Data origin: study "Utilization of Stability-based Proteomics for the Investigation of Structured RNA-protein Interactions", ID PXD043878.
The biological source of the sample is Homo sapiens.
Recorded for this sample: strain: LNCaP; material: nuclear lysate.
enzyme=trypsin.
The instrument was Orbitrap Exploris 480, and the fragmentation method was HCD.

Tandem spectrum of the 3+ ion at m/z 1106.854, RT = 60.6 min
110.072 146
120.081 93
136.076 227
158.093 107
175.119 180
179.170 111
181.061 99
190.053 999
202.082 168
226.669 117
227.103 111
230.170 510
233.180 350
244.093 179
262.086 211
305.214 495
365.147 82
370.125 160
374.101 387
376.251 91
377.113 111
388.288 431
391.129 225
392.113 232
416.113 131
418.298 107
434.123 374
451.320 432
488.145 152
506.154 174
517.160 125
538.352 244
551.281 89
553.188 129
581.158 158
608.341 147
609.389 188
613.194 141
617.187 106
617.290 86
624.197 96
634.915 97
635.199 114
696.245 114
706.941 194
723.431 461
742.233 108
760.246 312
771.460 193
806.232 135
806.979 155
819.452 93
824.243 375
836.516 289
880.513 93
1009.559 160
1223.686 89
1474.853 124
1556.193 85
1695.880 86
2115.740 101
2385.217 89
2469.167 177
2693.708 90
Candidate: (ac)-M(ox)EDM(ox)NEYSNIEEFAEGSK(tmtpro)INASK(tmtpro) (near certain)
Modified residues: acetylation on the N-terminus, oxidation on M1, oxidation on M4, a TMTpro tag on K18 and a TMTpro tag on K23; Intensity explained: 63%; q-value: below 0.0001; Protein: Heterogeneous nuclear ribonucleoprotein D-like (HNRNPDL, O14979); Location: 120-142; Order not fixed by the main ion series: E2-D3, N5-E6, Y7-I10, G16-S17
Assigned peaks: y1 +K(tmtpro) 451.32 | y2 +S 538.35 | y3 +A 609.39 | y4 +N 723.43 | y5 +I 836.52 | y6^2 +K(tmtpro) 634.92 | y8^2 +GS 706.94 | y9^2 +E 771.46 | y10^2 +A 806.98 | y11^2 +F 880.51 | y13^2 +EE 1009.56 | b1 +(ac)-M(ox) 190.05 | b3 +ED 434.12 | b4 +M(ox) 581.16 | b6 +NE 824.24 | b3-64 370.13 | b3-18 416.11 | b4-64 517.16 | b6-64 760.25 | b6-18 806.23 | internal-SN 202.08 | internal-NE 244.09 | internal-M(ox)N 262.09 | internal-YSN 365.15 | internal-EDM(ox)-18 374.10 | internal-DM(ox)N 377.11 | internal-M(ox)NE 391.13 | internal-EDM(ox) 392.11 | internal-EDM(ox)N 506.15 | immonium F 120.08 | immonium Y 136.08 | whole tag 305.21